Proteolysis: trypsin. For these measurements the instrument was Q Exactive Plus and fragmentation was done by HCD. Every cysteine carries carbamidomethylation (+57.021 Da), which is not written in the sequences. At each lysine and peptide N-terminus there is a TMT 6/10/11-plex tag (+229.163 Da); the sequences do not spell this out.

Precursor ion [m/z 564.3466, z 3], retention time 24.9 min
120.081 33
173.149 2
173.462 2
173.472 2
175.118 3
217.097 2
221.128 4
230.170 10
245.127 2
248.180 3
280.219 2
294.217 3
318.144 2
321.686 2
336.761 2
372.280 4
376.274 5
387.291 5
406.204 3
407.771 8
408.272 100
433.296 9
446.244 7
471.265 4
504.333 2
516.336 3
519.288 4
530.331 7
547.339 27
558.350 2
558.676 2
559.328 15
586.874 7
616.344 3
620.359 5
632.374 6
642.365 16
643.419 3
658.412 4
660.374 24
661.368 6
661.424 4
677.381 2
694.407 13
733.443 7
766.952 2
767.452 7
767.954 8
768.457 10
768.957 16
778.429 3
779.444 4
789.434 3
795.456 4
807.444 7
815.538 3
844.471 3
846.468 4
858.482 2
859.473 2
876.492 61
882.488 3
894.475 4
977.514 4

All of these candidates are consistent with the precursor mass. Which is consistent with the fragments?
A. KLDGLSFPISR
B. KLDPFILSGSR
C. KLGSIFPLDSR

KLDPFILSGSR (B).

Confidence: 99%
What each peak is: y1 at 175.118 | y4 at 406.204 | y5 at 519.288 | y6 at 632.374 | y7 at 779.444 | y8 at 876.492 | b1^2+ at 294.217 | b3 at 815.538 | b3^2+ at 408.272 | b5^2+ at 530.331 | b6^2+ at 586.874 | b7^2+ at 643.419 | y8-H2O at 858.482 | y8-NH3 at 859.473 | int. PF at 245.127 | F immonium at 120.081 | cleaved tag at 230.170